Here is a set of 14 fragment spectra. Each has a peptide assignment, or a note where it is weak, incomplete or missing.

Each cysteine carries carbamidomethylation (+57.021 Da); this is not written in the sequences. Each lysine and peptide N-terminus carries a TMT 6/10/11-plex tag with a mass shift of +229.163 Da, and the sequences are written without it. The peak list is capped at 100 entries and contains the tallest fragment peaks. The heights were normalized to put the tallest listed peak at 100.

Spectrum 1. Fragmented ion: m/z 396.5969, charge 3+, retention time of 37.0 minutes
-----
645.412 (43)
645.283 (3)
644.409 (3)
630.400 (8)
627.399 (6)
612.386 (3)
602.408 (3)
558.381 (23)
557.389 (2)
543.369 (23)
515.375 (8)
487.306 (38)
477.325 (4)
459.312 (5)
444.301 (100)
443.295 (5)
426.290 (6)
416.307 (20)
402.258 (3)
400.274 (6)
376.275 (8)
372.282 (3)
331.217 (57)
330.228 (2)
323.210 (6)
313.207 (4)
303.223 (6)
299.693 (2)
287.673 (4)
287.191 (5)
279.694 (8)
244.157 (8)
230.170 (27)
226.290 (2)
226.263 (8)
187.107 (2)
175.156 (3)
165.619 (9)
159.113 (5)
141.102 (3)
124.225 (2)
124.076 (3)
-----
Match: TLVSVT[Dehydrated]K
Conf.: fairly confident
Monoisotopic mass: 1186.7691 Da
Ions assigned:
internal VS-CO	159.113
internal VS	187.107
tag ion	230.170
y3^2	279.694
a1	303.223
y4^2	323.210
b1	331.217
y1	376.275
a2	416.307
b2-H2O	426.290
b2	444.301
y2	459.312
a3	515.375
b3	543.369
y3	558.381
a4	602.408
b4-H2O	612.386
y4-H2O	627.399
b4	630.400
y4	645.412

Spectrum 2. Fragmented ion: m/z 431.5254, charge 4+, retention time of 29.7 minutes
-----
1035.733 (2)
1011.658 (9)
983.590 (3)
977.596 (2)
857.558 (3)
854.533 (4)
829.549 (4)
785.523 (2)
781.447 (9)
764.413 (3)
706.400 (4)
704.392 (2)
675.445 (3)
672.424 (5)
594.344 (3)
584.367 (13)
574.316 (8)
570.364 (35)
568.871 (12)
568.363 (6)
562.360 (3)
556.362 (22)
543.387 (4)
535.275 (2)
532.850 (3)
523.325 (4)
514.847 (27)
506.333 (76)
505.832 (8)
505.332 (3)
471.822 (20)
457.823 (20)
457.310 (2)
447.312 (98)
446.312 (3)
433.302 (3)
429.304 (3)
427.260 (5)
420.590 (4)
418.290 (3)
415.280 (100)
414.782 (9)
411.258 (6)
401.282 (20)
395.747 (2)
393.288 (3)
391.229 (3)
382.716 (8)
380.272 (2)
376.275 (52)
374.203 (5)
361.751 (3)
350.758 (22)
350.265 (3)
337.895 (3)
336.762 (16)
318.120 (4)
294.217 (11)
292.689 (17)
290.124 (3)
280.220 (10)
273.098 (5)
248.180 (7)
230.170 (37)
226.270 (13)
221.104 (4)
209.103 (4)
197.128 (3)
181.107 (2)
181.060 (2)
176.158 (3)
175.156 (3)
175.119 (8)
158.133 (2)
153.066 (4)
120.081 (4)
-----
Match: KIEIS[Dehydrated]QHAK
Conf.: fairly confident
Monoisotopic mass: 1722.0761 Da
Source protein: Large ribosomal subunit protein eL43 (RPL37A, P61513)
Ions assigned:
internal HA-CO	181.107
internal HA	209.103
tag ion	230.170
y3^2	292.689
b1^2	294.217
b2^2	350.758
y1	376.275
y5-NH3^2	382.716
y5^2	391.229
b3^2	415.280
y2-H2O	429.304
y2	447.312
b4^2	471.822
b5^2	506.333
b6^2	570.364
y3	584.367
y5	781.447
b3	829.549
b5	1011.658

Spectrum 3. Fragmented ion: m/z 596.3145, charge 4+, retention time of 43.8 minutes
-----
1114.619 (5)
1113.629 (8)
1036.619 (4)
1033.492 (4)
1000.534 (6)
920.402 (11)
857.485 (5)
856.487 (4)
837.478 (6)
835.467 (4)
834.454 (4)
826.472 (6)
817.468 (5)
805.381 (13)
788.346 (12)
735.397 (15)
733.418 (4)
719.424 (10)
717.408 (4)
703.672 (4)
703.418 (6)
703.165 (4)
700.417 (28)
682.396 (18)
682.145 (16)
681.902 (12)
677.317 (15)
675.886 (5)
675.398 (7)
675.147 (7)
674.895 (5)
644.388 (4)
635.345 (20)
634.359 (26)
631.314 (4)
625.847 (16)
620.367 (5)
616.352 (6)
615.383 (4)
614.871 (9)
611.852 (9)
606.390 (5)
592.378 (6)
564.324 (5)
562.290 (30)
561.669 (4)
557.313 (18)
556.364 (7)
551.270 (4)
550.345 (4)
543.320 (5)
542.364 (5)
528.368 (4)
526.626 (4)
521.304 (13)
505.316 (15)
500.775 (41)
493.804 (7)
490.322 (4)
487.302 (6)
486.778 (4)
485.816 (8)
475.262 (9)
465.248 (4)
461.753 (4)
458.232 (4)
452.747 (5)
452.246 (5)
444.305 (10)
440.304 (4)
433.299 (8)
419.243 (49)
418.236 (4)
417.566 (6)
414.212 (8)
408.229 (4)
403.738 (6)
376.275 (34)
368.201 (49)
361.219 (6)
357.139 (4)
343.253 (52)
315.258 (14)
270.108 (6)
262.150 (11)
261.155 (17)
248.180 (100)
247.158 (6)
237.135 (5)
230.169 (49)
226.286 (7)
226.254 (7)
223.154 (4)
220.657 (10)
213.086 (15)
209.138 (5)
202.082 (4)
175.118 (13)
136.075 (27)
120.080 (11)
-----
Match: IPPYHYIHVLDQN[Deamidated]SNVSR
Conf.: confident
Monoisotopic mass: 2381.2331 Da
Source protein: Major vault protein (MVP, Q14764)
Ions assigned:
immonium Y	136.075
y1	175.118
tag ion	230.169
y2	262.150
a1	315.258
b1	343.253
y3	361.219
internal HYI	414.212
b8^3	417.566
b5^2	419.243
b2	440.304
y4-NH3	458.232
y4	475.262
b6^2	500.775
b11^3	526.626
internal HYIH	551.270
b7^2	557.313
y5	562.290
b8^2	625.847
y6	677.317
b4	700.417
y7-NH3	788.346
y7	805.381
b5	837.478
y8	920.402
b6	1000.534
y9	1033.492
b7	1113.629

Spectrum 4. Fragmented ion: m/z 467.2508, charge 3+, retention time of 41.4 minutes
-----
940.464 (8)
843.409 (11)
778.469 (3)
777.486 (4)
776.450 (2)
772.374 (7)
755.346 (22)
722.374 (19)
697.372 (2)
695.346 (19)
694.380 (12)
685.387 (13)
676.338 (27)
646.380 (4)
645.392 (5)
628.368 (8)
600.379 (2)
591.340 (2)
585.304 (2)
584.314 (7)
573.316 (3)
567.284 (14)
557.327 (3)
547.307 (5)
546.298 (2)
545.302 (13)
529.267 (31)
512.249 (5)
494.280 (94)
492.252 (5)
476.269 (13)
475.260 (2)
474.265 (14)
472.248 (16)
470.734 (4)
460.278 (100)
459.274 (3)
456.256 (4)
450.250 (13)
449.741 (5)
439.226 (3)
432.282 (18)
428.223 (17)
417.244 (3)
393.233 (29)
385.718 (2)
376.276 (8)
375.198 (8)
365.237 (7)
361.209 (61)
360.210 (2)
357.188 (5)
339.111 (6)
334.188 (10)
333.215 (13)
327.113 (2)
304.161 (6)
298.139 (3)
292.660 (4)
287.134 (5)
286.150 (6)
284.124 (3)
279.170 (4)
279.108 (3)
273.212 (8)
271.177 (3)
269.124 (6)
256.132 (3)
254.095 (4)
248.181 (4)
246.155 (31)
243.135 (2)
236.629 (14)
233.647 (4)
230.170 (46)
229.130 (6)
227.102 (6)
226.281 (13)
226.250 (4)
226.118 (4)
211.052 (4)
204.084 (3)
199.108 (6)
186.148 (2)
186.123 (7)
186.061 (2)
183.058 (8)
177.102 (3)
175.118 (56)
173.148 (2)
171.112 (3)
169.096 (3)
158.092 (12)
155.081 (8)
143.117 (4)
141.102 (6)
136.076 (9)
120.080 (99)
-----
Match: unassigned

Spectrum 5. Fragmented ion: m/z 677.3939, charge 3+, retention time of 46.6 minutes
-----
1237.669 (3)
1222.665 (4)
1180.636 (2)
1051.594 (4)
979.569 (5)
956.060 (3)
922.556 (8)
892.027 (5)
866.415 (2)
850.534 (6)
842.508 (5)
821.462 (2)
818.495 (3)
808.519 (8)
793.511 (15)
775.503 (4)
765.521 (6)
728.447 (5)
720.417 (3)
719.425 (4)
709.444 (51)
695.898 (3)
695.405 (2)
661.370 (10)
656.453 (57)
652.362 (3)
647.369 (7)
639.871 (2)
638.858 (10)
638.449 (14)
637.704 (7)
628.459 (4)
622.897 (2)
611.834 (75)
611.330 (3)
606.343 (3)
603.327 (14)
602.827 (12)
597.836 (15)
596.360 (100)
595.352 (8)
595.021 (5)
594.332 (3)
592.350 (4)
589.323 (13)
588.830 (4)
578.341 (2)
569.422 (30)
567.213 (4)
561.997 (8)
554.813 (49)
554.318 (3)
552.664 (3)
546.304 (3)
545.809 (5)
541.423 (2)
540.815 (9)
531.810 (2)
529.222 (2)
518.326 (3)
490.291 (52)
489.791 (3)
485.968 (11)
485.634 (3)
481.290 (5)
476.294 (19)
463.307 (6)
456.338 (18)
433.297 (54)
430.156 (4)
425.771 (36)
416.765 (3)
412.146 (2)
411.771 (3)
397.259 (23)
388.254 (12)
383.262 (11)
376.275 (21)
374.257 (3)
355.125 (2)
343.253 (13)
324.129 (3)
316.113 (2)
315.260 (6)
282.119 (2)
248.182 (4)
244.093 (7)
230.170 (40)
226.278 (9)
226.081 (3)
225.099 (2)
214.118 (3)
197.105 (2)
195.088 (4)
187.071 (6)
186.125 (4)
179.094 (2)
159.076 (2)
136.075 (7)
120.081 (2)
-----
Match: ILLSHGEENVIYGK
Conf.: confident
Monoisotopic mass: 2029.1614 Da
Source protein: Caspase-7 (CASP7, P55210)
Ions assigned:
immonium Y	136.075
internal GE-CO	159.076
internal NV-CO	186.125
internal GE	187.071
internal HG	195.088
internal SH-CO	197.105
internal NV	214.118
internal SH	225.099
internal EN-H2O	226.081
tag ion	230.170
internal EN	244.093
internal SHG	282.119
a1	315.260
internal GEE	316.113
internal HGE	324.129
b1	343.253
y1	376.275
b5-H2O^2	388.254
b5^2	397.259
b6-H2O^2	416.765
b6^2	425.771
internal GEEN	430.156
y2	433.297
b2	456.338
b7-H2O^2	481.290
b7^2	490.291
a3	541.423
b8-H2O^2	545.809
b8^2	554.813
b3	569.422
y3	596.360
b9-H2O^2	602.827
b9-NH3^2	603.327
b9^2	611.834
a4	628.459
b4-H2O	638.449
b10-H2O^2	652.362
b4	656.453
b10^2	661.370
y4	709.444
a5	765.521
b5-H2O	775.503
b5	793.511
y5	808.519
b6	850.534
y6	922.556
b7	979.569
y7	1051.594
y8	1180.636
b9	1222.665
y9	1237.669

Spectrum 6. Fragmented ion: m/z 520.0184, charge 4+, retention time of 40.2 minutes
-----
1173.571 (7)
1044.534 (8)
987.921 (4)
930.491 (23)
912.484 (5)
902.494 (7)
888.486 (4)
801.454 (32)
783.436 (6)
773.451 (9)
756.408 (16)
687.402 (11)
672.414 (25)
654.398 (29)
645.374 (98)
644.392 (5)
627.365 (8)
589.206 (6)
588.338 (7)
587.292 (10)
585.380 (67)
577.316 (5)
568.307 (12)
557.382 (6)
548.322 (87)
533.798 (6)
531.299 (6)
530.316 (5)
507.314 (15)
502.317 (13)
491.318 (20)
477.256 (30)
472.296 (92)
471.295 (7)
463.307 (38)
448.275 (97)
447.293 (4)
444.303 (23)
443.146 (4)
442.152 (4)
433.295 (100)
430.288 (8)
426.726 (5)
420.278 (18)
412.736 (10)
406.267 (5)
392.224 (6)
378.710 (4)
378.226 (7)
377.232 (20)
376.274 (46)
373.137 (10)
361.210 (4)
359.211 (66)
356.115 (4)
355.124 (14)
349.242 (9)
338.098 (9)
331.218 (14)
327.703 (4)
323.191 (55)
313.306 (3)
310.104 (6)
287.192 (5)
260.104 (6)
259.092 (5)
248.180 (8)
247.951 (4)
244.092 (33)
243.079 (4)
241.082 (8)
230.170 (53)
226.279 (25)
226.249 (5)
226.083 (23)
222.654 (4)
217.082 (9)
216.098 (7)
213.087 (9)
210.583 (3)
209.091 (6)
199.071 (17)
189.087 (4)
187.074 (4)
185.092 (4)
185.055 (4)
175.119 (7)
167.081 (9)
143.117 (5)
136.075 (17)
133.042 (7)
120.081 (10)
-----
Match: EILSEENEMQPN[Deamidated]GK
Conf.: fairly confident
Monoisotopic mass: 2076.0451 Da
Source protein: Long-chain-fatty-acid--CoA ligase 4 (ACSL4, O60488)
Ions assigned:
internal PN[Deamidated]-CO	185.092
internal SE-CO	189.087
internal SE-H2O	199.071
internal PN[Deamidated]	213.087
internal EN-CO	216.098
internal SE	217.082
internal EN-H2O	226.083
tag ion	230.170
internal EE-H2O	241.082
internal EN	244.092
internal EE	259.092
internal MQ	260.104
y4^2	323.191
a1	331.218
internal EEN-H2O	355.124
b1	359.211
internal EEN	373.137
y1	376.274
y5-NH3^2	378.710
y2	433.295
a2	444.303
b2	472.296
y3-H2O	530.316
y3-NH3	531.299
y3	548.322
a3	557.382
b3	585.380
y4-H2O	627.365
y4	645.374
b4-H2O	654.398
b4	672.414
y5-NH3	756.408
b5-H2O	783.436
b5	801.454
a6	902.494
b6-H2O	912.484
b6	930.491
b7	1044.534
b8	1173.571

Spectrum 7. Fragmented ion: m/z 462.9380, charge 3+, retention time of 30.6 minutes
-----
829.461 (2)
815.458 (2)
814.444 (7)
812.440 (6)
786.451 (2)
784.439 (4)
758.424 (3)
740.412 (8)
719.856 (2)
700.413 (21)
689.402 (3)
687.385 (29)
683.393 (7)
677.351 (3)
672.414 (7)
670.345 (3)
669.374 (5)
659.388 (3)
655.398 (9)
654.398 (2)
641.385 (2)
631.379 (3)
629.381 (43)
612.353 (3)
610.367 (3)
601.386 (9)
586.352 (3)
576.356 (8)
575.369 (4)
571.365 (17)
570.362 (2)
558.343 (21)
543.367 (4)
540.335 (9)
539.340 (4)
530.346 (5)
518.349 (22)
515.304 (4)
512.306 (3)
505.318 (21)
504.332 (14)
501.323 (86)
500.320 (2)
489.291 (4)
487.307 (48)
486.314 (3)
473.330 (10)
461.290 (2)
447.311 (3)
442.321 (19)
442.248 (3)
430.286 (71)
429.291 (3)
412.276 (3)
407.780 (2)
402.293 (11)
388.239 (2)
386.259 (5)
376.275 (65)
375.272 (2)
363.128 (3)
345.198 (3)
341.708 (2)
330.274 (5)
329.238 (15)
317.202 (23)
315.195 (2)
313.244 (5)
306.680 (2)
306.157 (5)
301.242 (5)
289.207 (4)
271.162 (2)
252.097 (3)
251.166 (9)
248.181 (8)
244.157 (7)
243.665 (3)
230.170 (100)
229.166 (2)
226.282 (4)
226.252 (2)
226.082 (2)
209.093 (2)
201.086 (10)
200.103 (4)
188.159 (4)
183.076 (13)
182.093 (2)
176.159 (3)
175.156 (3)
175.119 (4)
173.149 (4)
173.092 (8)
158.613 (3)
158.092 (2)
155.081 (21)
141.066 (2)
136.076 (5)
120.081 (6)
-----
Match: SLAQAEAE[Dehydrated]K
Conf.: fairly confident
Monoisotopic mass: 1385.7920 Da
Source protein: Plectin (PLEC, Q15149)
Ions assigned:
internal AE[Dehydrated]-CO	155.081
internal AE-CO	173.092
internal AE[Dehydrated]	183.076
internal AQ	200.103
internal AE	201.086
tag ion	230.170
y2^2	244.157
y3-NH3^2	271.162
a1	289.207
b1	317.202
y1	376.275
a2	402.293
b2-H2O	412.276
b2	430.286
a3	473.330
y2	487.307
b3	501.323
y3-H2O	540.335
y3	558.343
a4	601.386
b4-NH3	612.353
b4	629.381
y4-H2O	669.374
b5-NH3	683.393
y4	687.385
b5	700.413
y5-H2O	740.412
y5	758.424
b6-NH3	812.440
b6	829.461

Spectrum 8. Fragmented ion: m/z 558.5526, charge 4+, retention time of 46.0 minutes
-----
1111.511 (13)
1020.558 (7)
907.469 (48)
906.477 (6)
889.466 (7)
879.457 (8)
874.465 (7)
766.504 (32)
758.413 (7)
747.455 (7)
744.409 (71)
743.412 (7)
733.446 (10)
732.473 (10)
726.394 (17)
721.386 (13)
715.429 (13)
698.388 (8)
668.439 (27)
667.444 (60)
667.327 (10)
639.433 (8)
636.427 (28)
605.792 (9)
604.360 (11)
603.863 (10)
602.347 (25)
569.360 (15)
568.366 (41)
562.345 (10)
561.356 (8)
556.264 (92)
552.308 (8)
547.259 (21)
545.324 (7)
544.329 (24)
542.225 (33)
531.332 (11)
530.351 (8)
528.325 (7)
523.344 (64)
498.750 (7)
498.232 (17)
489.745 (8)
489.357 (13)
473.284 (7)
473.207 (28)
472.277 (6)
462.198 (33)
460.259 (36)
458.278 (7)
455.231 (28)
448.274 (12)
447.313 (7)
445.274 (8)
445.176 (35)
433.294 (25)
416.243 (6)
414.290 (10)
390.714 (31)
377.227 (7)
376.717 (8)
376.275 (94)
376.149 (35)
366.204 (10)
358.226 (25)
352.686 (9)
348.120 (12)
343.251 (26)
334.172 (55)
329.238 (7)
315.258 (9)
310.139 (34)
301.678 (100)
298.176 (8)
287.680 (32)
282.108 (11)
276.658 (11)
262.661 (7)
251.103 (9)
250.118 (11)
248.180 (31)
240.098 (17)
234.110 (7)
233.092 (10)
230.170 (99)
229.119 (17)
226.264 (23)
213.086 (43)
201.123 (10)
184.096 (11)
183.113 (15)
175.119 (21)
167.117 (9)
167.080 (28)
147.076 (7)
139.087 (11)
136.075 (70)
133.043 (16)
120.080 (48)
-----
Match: GQHDLESDVQQQLFK via the M+1 peak
Conf.: confident
Monoisotopic mass: 2229.1795 Da
Source protein: Ubiquitin carboxyl-terminal hydrolase 24 (USP24, Q9UPU5)
Ions assigned:
immonium F	120.080
tag ion	230.170
b3^2	276.658
b4^2	334.172
y1	376.275
b5^2	390.714
b6^2	455.231
b7-H2O^2	489.745
b7^2	498.750
y2	523.344
b8-H2O^2	547.259
b3	552.308
b8^2	556.264
b9^2	605.792
y3	636.427
b4	667.327
y4-NH3	747.455
b8	1111.511

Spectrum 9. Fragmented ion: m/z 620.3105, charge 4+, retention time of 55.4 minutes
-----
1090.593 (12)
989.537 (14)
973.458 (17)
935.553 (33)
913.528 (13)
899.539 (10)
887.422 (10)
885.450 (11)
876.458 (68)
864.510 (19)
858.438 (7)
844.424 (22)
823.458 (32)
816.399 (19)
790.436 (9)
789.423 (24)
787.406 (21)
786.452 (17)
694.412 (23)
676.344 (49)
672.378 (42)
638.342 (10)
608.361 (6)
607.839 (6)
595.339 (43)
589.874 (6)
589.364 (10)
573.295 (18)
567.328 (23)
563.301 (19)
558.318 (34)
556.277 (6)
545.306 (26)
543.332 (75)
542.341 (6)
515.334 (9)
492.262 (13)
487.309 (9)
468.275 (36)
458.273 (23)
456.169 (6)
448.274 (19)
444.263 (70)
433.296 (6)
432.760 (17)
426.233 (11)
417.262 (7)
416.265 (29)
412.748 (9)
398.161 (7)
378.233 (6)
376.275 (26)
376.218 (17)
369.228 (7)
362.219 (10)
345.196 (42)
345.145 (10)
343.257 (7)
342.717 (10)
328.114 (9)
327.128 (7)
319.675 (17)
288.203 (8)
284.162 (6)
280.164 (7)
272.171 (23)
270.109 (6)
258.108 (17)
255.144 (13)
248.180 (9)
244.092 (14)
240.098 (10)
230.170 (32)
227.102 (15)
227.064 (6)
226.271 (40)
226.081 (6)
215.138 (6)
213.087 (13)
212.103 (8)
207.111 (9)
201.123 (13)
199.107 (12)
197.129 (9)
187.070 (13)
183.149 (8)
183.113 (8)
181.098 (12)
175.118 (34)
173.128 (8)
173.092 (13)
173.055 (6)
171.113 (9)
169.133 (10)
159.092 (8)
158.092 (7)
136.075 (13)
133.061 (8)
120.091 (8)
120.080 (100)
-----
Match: DVVEN[Deamidated]GETADQTLSLMEQLR
Conf.: confident
Monoisotopic mass: 2477.2158 Da
Source protein: Glutamine--tRNA ligase (QARS1, P47897)
Ions assigned:
y1-NH3	158.092
y1	175.118
tag ion	230.170
y2	288.203
b1	345.196
y3	416.265
b2	444.263
a3	515.334
b3	543.332
y4	545.306
b4	672.378
y5	676.344
b5	787.406
y6	789.423
b6	844.424
y7-H2O	858.438
y7	876.458
b7	973.458
y8	989.537
y9	1090.593

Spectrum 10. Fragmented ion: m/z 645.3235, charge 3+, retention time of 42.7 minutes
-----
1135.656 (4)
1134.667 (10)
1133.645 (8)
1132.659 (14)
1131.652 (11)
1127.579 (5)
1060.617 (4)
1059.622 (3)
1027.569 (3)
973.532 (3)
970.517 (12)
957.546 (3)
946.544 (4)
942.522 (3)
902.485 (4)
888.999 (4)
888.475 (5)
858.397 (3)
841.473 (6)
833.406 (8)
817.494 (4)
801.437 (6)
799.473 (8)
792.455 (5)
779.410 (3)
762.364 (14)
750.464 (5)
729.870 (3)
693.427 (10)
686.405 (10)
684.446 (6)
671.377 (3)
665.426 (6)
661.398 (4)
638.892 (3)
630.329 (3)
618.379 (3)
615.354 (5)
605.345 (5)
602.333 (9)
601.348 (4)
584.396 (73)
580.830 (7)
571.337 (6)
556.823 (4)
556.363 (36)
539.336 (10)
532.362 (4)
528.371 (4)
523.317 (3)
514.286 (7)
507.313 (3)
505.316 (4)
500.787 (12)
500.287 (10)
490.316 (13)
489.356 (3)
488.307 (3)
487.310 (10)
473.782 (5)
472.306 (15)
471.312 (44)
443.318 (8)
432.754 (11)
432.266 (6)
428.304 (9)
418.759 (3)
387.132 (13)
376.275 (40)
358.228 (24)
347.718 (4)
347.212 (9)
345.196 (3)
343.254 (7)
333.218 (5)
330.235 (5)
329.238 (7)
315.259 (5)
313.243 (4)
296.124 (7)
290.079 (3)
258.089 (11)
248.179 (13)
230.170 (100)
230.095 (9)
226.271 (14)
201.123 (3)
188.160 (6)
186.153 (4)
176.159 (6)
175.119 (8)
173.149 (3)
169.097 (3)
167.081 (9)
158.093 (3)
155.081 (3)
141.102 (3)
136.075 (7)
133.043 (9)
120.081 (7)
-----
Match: QLLPCEMACN[Ammonia-loss]EK
Conf.: leaning
Ions assigned:
immonium C(cam)	133.043
tag ion	230.170
a1	330.235
b1	358.228
y1	376.275
internal PCE	387.132
a2	443.318
b2	471.312
y2-H2O	487.310
y2	505.316
b3	584.396
y3	602.333
y4	762.364
y5	833.406
b5	841.473
a6	942.522
b6	970.517

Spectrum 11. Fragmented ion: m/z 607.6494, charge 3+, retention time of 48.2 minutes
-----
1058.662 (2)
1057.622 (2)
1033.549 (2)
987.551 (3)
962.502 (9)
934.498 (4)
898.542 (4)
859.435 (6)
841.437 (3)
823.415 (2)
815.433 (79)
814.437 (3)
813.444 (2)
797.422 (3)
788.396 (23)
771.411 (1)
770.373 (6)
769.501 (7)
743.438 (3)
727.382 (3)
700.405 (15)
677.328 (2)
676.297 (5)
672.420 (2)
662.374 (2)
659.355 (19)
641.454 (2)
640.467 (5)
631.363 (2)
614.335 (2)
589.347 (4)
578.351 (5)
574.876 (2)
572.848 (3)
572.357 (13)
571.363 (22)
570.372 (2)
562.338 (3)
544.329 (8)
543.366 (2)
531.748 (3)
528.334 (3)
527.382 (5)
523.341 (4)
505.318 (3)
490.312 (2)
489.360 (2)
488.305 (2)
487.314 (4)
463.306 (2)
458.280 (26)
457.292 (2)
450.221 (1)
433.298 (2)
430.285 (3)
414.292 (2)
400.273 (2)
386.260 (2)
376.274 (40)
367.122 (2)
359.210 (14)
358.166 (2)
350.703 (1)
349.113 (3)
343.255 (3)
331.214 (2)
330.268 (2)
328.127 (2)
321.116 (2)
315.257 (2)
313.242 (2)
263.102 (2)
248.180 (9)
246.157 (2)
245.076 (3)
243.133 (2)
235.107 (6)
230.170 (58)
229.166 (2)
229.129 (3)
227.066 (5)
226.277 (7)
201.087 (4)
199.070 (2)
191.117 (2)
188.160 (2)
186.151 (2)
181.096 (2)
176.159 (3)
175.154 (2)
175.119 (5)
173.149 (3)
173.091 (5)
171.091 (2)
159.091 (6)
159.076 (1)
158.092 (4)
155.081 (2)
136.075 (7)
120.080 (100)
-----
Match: none found

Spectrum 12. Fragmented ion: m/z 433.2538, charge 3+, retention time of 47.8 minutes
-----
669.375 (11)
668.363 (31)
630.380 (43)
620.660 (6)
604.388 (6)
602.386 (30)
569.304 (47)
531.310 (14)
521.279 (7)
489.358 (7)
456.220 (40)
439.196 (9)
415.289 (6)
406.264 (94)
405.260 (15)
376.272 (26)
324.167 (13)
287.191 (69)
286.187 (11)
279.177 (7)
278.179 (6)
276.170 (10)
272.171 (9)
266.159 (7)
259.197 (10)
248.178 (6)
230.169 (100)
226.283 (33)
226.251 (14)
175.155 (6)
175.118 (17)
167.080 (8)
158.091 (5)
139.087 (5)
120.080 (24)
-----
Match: GFPVVLDS[Dehydrated]PR
Conf.: fairly confident
Competing matches: GFPVVLD[Dehydrated]SPR - doubtful
Positional isomers that this scan does not fully resolve.
Monoisotopic mass: 1296.7393 Da
Source protein: Protein-arginine deiminase type-2 (PADI2, Q9Y2J8)
Ions assigned for the first candidate:
immonium F	120.080
internal S[Dehydrated]P-CO	139.087
y1-NH3	158.091
internal S[Dehydrated]P	167.080
y1	175.118
tag ion	230.169
a1	259.197
y2	272.171
b1	287.191
y3-NH3	324.167
a2	406.264
y4-NH3	439.196
y4	456.220
b3	531.310
y5	569.304
a4	602.386
b4	630.380

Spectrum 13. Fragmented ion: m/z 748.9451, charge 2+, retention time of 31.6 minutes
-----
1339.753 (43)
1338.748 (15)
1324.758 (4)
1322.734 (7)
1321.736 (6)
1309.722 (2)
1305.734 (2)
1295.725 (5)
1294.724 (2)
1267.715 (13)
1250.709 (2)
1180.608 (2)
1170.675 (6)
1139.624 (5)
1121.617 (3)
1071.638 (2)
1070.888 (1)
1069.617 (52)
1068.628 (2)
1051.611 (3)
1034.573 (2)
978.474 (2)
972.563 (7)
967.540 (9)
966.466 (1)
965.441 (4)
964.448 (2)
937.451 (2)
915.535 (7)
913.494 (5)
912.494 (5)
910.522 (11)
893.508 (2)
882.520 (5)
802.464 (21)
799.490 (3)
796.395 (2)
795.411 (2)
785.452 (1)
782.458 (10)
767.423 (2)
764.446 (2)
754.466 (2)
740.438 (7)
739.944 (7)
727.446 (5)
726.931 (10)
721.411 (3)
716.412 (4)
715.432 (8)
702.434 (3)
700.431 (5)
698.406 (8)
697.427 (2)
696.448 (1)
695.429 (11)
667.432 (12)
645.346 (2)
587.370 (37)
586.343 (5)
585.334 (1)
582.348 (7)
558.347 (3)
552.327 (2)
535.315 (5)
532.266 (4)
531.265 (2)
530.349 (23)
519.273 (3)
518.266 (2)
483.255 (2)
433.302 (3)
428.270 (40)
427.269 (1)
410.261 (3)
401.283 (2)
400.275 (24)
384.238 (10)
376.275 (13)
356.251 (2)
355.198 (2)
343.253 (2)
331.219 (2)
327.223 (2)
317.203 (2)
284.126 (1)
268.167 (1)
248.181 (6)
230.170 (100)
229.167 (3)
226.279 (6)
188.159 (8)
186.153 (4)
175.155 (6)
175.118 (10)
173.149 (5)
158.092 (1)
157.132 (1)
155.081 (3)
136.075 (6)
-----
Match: PTPGLSQGPGK
Conf.: confident
Monoisotopic mass: 1495.8764 Da
Source protein: Histone-lysine N-methyltransferase EHMT1 (EHMT1, Q9H9B1)
Ions assigned:
internal PG	155.081
tag ion	230.170
internal PGL	268.167
b1	327.223
internal PGLS	355.198
y1	376.275
a2	400.275
b2-H2O	410.261
b2	428.270
y2	433.302
internal PGLSQ	483.255
y3	530.349
y9^2	535.315
b4	582.348
y4	587.370
a5	667.432
b5	695.429
y5-NH3	698.406
y5	715.432
precursor-H2O^2	739.944
precursor-NH3^2	740.438
a6	754.466
b6-H2O	764.446
b6	782.458
y6	802.464
a7	882.520
b7	910.522
y7	915.535
b8	967.540
y8	972.563
y9-H2O	1051.611
y9	1069.617
b10	1121.617
y10	1170.675

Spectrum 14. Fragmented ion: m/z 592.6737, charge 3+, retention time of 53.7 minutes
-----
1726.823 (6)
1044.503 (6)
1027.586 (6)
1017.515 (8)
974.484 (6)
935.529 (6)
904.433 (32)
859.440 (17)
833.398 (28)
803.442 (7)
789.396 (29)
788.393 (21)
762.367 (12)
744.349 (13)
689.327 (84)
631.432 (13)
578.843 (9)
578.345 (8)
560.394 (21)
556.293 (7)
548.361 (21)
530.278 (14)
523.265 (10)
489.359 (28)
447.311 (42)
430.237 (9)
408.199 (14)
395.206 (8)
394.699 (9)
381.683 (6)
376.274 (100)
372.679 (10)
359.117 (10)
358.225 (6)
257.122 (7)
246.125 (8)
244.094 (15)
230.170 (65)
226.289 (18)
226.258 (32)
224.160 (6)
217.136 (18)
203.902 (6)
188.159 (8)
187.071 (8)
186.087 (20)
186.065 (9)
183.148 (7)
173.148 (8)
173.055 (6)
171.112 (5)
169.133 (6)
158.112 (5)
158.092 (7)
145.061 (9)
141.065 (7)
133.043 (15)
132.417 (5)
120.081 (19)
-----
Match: QGN[Deamidated]MTAALQAALK
Conf.: fairly confident
Monoisotopic mass: 1775.0017 Da
Source protein: Actin-related protein 2/3 complex subunit 5 (ARPC5, O15511)
Ions assigned:
tag ion	230.170
b1	358.225
y1	376.274
y2	489.359
b3	530.278
y3	560.394
y4	631.432
b5-H2O	744.349
b5	762.367
b6	833.398
b7	904.433
b8	1017.515

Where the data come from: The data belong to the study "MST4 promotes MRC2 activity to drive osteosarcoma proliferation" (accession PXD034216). The sample under study is from Homo sapiens. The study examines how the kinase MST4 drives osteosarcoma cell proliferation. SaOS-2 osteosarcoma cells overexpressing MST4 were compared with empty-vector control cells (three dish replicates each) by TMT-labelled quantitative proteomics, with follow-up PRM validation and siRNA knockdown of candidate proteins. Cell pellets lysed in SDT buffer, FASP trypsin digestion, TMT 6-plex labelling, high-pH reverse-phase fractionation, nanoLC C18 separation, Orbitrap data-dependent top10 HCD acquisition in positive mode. Recorded for this sample: strain: SaOS-2; material: osteosarcoma cells; tmt mix: MST4 overexpression and empty vector control, three replicates each. Peptides were generated by digestion with trypsin. Mass spectrometer: Orbitrap Fusion. Fragmentation method: HCD.